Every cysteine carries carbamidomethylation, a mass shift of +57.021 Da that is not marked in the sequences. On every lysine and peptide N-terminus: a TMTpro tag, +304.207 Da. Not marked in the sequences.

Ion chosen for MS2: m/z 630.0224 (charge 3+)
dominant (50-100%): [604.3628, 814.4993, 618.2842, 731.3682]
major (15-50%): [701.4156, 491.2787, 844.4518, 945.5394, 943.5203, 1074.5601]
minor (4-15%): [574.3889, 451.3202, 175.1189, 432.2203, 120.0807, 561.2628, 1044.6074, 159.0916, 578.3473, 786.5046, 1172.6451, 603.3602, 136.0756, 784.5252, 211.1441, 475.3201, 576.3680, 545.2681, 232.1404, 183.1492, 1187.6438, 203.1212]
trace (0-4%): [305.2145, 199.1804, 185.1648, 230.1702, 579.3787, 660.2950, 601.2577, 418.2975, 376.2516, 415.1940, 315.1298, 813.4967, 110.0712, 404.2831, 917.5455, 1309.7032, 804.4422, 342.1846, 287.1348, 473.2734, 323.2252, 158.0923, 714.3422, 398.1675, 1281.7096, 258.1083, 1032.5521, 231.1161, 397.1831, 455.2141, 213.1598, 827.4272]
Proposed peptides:
- ADIPLMVIIGEQER [99%]
Modified residues: only the fixed ones
Theoretical neutral mass: 1887.0460 Da
Bonds covered: 12 of 13
Taxon: Mus musculus
Measured neutral mass: 1887.045 Da
Fragment matches: y1 at 175.1189, y3 at 432.2203, y4 at 561.2628, y5 at 618.2842, y6 at 731.3682, y7 at 844.4518, y8 at 943.5203, y9 at 1074.5601, y10 at 1187.6438, b1 at 376.2516, b2 at 491.2787, b3 at 604.3628, b4 at 701.4156, b5 at 814.4993, b6 at 945.5394, b7 at 1044.6074, y1-NH3 at 158.0923, y2-NH3 at 287.1348, y3-NH3 at 415.1940, y5-NH3 at 601.2577, y6-NH3 at 714.3422, y7-NH3 at 827.4272, a3 at 576.3680, a5 at 786.5046, a6 at 917.5455, int. IP-CO at 183.1492, int. VI-CO at 185.1648, int. MV-CO at 203.1212, int. IP at 211.1441, int. VI at 213.1598, int. MV at 231.1161, int. EQ at 258.1083, int. GEQ at 315.1298, int. PLM at 342.1846, intact tag at 305.2145

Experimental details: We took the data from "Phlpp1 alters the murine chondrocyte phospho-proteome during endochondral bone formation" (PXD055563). Biological source: Mus musculus. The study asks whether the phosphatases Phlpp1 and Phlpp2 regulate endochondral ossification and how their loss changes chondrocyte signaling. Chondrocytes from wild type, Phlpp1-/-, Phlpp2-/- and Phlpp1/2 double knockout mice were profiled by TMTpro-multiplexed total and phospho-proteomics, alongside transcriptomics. Conditions of this sample: material: chondrocytes; extract: total protein (unenriched); fraction: 07. Peptides were produced with trypsin as the protease. For these measurements the instrument was Orbitrap Fusion Lumos.